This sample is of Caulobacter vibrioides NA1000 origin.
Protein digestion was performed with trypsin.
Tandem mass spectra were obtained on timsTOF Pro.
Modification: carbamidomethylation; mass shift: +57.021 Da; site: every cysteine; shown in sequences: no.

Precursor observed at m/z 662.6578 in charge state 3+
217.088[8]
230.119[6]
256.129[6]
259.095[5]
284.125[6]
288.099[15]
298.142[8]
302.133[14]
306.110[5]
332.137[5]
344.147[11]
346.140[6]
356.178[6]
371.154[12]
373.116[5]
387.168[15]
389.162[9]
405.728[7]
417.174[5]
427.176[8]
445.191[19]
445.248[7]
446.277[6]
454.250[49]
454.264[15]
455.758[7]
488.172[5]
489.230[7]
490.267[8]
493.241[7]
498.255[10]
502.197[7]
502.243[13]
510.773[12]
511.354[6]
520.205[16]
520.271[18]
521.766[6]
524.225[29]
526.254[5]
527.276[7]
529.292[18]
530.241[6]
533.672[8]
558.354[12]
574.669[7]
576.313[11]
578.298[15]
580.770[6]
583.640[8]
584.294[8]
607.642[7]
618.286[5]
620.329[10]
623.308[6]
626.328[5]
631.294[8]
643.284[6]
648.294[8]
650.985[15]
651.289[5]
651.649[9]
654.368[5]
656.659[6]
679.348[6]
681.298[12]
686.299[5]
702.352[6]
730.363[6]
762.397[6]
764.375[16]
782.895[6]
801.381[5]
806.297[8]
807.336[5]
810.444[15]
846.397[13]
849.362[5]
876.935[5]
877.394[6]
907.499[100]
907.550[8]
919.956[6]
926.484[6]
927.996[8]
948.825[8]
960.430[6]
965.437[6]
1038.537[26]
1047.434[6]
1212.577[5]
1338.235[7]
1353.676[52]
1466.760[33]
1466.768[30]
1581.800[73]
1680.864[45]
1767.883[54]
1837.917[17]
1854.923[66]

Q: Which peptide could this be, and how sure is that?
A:
* MSSVDIDTVMPHDLINAK, probability 0.99

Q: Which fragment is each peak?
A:
int(SVD-H2O): 284.125
b3-H2O: 288.099
int(SVD): 302.133
b3: 306.110
b4-H2O: 387.168
int(SSVD): 389.162
y7²⁺: 405.728
int(DIDT): 445.191
y8-H2O²⁺: 445.248
y8²⁺: 454.250
b5-H2O: 502.197
y9-H2O²⁺: 510.773
b5: 520.205
y5: 558.354
int(PHDLI): 576.313
b12-H2O²⁺: 648.294
precursor-H2O³⁺: 656.659
y14-NH3²⁺: 782.895
y7: 810.444
b8: 849.362
y8: 907.499
y9: 1038.537
y12: 1353.676
y13: 1466.768
y14: 1581.800
y15: 1680.864
y16: 1767.883
y17-NH3: 1837.917
y17: 1854.923